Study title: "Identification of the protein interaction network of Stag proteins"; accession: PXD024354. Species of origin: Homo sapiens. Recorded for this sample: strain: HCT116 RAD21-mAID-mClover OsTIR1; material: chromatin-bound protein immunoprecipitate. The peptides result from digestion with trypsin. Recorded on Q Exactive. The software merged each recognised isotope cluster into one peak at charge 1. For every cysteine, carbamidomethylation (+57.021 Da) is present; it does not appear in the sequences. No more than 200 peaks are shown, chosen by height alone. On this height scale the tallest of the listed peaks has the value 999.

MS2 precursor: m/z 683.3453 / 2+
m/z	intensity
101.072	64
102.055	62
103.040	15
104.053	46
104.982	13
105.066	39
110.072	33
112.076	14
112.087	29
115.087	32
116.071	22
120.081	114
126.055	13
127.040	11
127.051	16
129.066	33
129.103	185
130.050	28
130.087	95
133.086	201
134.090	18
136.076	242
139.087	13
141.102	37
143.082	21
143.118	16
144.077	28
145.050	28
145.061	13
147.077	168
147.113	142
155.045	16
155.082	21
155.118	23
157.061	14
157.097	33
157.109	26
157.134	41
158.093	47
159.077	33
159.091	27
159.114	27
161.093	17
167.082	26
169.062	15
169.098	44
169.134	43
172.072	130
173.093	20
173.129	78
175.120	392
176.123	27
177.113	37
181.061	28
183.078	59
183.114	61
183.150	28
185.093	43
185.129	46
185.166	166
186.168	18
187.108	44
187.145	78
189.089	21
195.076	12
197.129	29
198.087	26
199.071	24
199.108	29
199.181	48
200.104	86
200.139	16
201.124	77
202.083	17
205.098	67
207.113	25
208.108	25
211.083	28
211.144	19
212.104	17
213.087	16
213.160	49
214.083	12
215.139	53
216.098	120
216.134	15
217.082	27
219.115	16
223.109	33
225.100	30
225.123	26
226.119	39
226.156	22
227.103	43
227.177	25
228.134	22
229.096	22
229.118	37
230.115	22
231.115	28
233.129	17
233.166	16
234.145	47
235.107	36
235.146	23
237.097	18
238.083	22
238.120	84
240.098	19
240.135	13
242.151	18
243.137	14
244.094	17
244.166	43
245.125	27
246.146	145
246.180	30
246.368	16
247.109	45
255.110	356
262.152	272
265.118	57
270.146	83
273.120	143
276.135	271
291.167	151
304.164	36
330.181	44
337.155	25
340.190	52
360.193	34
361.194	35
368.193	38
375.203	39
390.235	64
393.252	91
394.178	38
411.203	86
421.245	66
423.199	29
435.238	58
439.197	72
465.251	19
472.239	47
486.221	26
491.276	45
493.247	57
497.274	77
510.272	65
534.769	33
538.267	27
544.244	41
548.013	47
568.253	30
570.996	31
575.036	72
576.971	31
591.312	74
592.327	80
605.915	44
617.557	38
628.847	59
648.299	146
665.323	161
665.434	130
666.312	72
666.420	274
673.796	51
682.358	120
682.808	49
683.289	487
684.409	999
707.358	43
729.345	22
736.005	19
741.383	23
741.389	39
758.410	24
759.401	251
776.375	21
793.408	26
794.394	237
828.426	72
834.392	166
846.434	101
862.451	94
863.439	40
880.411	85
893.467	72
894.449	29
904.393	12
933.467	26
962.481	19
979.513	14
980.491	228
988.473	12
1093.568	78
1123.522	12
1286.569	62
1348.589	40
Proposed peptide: NGTLSVSDTTVGSK, near certain
Mods: none
Elemental formula: C55H96N16O24
Monoisotopic mass: 1364.6783 Da
Error: -1.7 ppm
Share of listed intensity explained: 17%
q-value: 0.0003
Taxon: Homo sapiens
Observed mass: 1364.676 Da
Residues the ladder does not order: N1-G2
Fragment annotation: b(3)-H2O at 255.110; y(8) at 794.394; y(10) at 980.491; y(1)-H2O at 129.103; y(3) at 291.167; b(3) at 273.120; y(1) at 147.113; b(2) at 172.072; y(1)-NH3 at 130.087; y(6) at 592.327; y(11) at 1093.568; y(9) at 893.467; y(4) at 390.235; y(2) at 234.145; y(7) at 707.358; b(4)-H2O at 368.193; a(2) at 144.077; a(3) at 245.125; y(8)-H2O at 776.375; y(10)-H2O at 962.481; b(2)-NH3 at 155.045; y(2)-H2O at 216.134